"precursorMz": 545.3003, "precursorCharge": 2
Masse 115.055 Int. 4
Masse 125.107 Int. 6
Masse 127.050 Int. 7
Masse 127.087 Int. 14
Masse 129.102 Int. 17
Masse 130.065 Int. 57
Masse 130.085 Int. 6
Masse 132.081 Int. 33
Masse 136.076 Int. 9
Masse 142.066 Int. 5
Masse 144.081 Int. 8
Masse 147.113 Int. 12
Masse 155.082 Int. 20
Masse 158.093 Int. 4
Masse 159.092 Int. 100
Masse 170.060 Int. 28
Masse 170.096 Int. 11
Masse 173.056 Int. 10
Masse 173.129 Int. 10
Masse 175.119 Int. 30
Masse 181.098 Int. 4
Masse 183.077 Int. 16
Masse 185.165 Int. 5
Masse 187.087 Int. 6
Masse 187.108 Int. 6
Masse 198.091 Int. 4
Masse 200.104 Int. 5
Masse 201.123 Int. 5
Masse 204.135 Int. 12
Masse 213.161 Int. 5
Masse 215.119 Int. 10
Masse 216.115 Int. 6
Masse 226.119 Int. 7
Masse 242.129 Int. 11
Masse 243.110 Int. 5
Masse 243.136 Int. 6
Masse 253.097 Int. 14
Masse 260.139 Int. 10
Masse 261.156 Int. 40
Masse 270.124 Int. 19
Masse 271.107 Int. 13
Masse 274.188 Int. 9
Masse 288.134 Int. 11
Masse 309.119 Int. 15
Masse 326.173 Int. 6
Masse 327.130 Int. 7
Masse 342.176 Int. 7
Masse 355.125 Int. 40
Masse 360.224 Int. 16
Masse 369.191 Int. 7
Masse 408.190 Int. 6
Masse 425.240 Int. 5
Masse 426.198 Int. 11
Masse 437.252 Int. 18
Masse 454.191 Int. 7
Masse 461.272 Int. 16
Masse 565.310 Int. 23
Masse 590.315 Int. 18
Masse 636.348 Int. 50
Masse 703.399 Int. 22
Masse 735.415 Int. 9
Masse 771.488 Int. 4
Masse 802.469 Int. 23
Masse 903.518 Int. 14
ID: WTVLETVGGK - 99%
Theoretical neutral mass: 1088.5866 Da; Precursor error: -0.5 ppm; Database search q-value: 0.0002; Taxon: Cupriavidus necator
Labelled peaks:
| m/z | ion |
|---|---|
| 159.092 | immonium W |
| 261.156 | y3 |
| 802.469 | y8 |
| 703.399 | y7 |
| 270.124 | b2-H2O |
| 590.315 | y6 |
| 129.102 | y1-H2O |
| 461.272 | y5 |
| 360.224 | y4 |
| 903.518 | y9 |
| 147.113 | y1 |
| 204.135 | y2 |
| 288.134 | b2 |
| 260.139 | a2 |
| 369.191 | b3-H2O |
| 187.108 | y2-NH3 |
| 130.085 | y1-NH3 |

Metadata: Origin (species): Cupriavidus necator H16. Recorded for this sample: strain: Re2058/pCB113 (derived from H16); material: promoter pull-down eluate from crude protein extract; medium: mineral salts medium with canola oil and urea; treatment: promoter DNA pull-down. The digest was prepared with trypsin. These spectra were measured on Q Exactive HF. Processing: isotope clusters collapsed and converted to charge 1; other peaks left as measured.